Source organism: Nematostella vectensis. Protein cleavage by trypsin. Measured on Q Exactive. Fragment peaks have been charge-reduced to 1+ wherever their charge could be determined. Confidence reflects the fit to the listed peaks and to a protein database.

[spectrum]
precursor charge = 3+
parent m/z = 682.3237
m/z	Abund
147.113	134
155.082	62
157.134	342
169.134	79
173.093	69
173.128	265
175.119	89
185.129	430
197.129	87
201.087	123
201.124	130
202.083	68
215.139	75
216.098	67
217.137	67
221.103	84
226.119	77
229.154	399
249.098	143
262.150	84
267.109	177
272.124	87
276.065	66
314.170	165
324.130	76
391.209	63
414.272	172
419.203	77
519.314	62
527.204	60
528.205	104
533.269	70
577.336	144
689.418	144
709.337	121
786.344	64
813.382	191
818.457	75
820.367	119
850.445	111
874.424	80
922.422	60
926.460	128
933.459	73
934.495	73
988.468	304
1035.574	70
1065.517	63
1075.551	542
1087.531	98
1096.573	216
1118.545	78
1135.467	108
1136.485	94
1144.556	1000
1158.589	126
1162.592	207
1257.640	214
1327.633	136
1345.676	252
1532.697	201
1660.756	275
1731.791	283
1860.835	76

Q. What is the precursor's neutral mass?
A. Evaluating 3 × (m/z − 1.00728) gives 2043.949 Da.

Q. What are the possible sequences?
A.
1. LAEAGADC(cam)IGVNC(cam)HYGPIK: 99%

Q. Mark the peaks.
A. 147.113 (y1+), 155.082 (int(GP)), 157.134 (a2+), 173.093 (int(AE-CO)), 185.129 (b2+), 201.087 (int(AE)), 272.124 (int(AEA)), 276.065 (int(DC(cam))), 314.170 (b3+), 414.272 (y4+), 577.336 (y5+), 709.337 (y12++), 874.424 (y7+), 988.468 (y8+), 1087.531 (y9+), 1144.556 (y10+), 1257.640 (y11+), 1532.697 (y13+), 1660.756 (y15+), 1731.791 (y16+), 1860.835 (y17+)

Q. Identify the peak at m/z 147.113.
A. m/z 147.113 is assigned as y1+, that is, the last residue (K), charge 1+.

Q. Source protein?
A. Hcy-binding domain-containing protein (NEMVEDRAFT_v1g236455, A7RLS1), residues 199 to 217.

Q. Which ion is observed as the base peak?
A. It is y10+ at m/z 1144.556: the last 10 residues (GVNCHYGPIK), charge 1+.

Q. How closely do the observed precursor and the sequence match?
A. A theoretical m/z of 682.3242 puts the error at -0.7 ppm.